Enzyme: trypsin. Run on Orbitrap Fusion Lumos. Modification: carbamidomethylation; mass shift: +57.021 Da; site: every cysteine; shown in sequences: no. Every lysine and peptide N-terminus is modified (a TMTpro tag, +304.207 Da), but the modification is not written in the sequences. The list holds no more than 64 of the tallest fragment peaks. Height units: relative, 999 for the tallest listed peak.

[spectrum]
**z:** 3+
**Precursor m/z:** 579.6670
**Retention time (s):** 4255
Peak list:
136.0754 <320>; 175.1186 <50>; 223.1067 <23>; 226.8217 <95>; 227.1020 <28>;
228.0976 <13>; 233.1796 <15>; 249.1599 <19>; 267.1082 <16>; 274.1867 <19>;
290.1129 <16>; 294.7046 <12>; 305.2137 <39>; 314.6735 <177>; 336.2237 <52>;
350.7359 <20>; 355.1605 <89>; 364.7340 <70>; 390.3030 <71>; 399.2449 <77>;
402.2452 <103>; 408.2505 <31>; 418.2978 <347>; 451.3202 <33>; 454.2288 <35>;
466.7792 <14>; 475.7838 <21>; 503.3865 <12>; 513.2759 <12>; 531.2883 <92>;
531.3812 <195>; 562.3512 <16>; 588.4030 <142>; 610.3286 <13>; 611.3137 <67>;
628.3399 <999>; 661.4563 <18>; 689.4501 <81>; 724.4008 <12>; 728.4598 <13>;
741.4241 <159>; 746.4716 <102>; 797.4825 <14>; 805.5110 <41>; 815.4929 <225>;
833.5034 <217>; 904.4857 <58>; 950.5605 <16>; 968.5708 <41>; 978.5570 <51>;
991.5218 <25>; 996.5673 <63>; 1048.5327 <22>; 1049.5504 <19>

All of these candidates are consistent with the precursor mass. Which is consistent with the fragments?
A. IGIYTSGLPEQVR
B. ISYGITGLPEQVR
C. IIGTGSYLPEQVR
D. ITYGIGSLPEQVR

Option C. Looking at matched b and y ions, we get 10 for A, 9 for B, 17 for C and 9 for D.

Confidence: 99%
Annotated peaks: 136.0754 [Y immonium]; 175.1186 [y1]; 227.1020 [internal PE]; 274.1867 [y2]; 305.2137 [whole tag]; 314.6735 [y5²⁺]; 355.1605 [internal PEQ]; 390.3030 [a1]; 402.2452 [y3]; 418.2978 [b1]; 454.2288 [internal PEQV]; 503.3865 [a2]; 513.2759 [y4-H2O]; 531.2883 [y4]; 531.3812 [b2]; 588.4030 [b3]; 610.3286 [y5-H2O]; 611.3137 [y5-NH3]; 628.3399 [y5]; 661.4563 [a4]; 689.4501 [b4]; 724.4008 [y6-NH3]; 728.4598 [b5-H2O]; 741.4241 [y6]; 746.4716 [b5]; 805.5110 [a6]; 815.4929 [b6-H2O]; 833.5034 [b6]; 904.4857 [y7]; 968.5708 [a7]; 978.5570 [b7-H2O]; 991.5218 [y8]; 996.5673 [b7]; 1048.5327 [y9]